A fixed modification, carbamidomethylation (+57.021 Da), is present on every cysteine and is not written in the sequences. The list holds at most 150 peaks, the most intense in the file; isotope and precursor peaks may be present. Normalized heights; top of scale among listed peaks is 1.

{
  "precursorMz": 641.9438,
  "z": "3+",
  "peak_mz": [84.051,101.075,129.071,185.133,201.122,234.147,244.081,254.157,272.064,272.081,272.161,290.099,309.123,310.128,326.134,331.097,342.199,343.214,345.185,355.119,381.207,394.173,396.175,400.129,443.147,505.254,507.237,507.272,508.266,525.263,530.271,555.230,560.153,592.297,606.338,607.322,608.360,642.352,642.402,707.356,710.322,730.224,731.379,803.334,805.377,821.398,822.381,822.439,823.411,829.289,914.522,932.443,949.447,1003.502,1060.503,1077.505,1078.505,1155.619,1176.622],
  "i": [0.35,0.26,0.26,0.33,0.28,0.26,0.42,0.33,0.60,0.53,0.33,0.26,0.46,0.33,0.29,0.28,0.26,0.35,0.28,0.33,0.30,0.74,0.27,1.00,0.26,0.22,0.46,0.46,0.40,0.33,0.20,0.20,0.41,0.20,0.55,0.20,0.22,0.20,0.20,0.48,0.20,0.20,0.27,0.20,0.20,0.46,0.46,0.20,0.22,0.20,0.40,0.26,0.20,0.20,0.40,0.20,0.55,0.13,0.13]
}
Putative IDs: {"(pyro)-QCQCTSVGAQNTVICSK": "90%"}
Modifications: cyclisation to pyroglutamate on the N-terminus | Precursor error: -9.8 ppm | Share of listed intensity explained: 28% | Measured neutral mass: 1922.810 Da | Stretches of unproven order: Q1-Q3, T5-S6, V7-T12, S16-K17
Peak annotations: y2 (234.147) | y6-18^2 (345.185) | y3 (394.173) | b3 (400.129) | y4 (507.272) | y10-18^2 (530.271) | b4 (560.153) | y5 (606.338) | b6-18 (730.224) | b7-18 (829.289) | y8-17 (932.443) | y9-17 (1003.502) | y10-17 (1060.503) | y11 (1176.622)

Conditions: The sample under study is from Homo sapiens. Experimental condition: strain: induced pluripotent stem cell line 606A1, passage 46; material: cell lysate. Enzymatic digestion was performed using trypsin. Source instrument: TripleTOF 5600.